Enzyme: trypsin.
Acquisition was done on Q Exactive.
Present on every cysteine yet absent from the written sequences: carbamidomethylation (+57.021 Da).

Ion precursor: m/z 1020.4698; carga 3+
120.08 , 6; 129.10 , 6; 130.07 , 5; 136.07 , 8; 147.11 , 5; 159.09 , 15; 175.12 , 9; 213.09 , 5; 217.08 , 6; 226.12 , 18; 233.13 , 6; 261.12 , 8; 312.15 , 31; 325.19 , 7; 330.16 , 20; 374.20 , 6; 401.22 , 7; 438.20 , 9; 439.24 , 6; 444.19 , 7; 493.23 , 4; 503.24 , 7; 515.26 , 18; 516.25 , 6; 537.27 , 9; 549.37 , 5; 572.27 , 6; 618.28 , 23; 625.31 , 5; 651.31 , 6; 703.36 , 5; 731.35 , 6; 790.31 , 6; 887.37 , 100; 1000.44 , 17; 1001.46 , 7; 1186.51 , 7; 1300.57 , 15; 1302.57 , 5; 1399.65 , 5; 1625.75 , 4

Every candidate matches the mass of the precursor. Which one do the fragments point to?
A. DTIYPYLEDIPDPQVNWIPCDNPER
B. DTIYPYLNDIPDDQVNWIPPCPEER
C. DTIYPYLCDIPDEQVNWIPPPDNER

The answer is DTIYPYLEDIPDPQVNWIPCDNPER, option A.

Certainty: very strong, 99%
Fragment ions: 136.07 [immonium Y], 159.09 [immonium W], 175.12 [y1+], 213.09 [internal-PD], 217.08 [b2+], 226.12 [internal-PQ], 233.13 [internal-YP-CO], 261.12 [internal-YP], 312.15 [b3-H2O+], 330.16 [b3+], 401.22 [y3+], 438.20 [internal-PDPQ], 444.19 [y7++], 493.23 [b4+], 515.26 [y4+], 537.27 [internal-PDPQV], 572.27 [b5-H2O+], 618.28 [internal-PYLED], 625.31 [internal-PQVNW], 651.31 [internal-PDPQVN], 790.31 [y6+], 887.37 [y7+], 1000.44 [y8+], 1186.51 [y9+], 1300.57 [y10+], 1399.65 [y11+]